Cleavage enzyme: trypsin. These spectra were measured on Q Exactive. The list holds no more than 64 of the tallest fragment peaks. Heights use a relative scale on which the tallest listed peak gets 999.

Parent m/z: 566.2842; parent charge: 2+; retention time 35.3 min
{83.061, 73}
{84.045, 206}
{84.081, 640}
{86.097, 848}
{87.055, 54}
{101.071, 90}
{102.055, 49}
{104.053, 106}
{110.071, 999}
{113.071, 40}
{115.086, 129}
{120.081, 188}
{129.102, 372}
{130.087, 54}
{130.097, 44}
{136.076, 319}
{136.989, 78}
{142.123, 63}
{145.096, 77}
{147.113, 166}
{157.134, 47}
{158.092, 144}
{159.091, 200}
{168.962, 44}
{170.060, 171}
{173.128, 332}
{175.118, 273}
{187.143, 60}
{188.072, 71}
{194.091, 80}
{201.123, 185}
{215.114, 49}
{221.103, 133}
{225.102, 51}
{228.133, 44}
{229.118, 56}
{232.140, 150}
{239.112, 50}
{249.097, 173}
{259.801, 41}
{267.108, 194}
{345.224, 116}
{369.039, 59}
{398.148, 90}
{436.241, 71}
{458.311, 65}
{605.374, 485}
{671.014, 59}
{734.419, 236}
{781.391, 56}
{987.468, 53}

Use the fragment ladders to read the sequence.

The 2+ precursor ion, m/z 566.2842, has neutral mass 1130.554 Da.

From the C-terminus, the y series, with water plus one proton (19.018) as its origin:
y1 175.118: +156.100 = R
y2 232.140: +57.022 = G
y3 345.224: +113.084 = L/I
y4 458.311: +113.087 = L/I
y5 605.374: +147.063 = F
y6 734.419: +129.045 = E
Whole peptide (MH+) minus the last y ion: 397.14 = residues not identified by this step

What the steps support is (397.14 Da)EFLLGR; they leave the rest open. Any L could be I.

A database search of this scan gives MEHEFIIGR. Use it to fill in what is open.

397.14: MEH, 397.142 by calculation
The whole peptide comes to 1130.554 Da, against 1130.554 measured.

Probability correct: 99%
Fragment assignments:
m/z 175.118: y1
m/z 232.140: y2
m/z 345.224: y3
m/z 458.311: y4
m/z 605.374: y5
m/z 734.419: y6
m/z 436.241: y7^2
m/z 398.148: b3
m/z 158.092: y1-NH3
m/z 215.114: y2-NH3
m/z 239.112: internal-EH-CO
m/z 249.097: internal-EH-H2O
m/z 267.108: internal-EH
m/z 84.045: Imm-E-H2O
m/z 86.097: Imm-L/I
m/z 102.055: Imm-E
m/z 104.053: Imm-M
m/z 110.071: Imm-H
m/z 120.081: Imm-F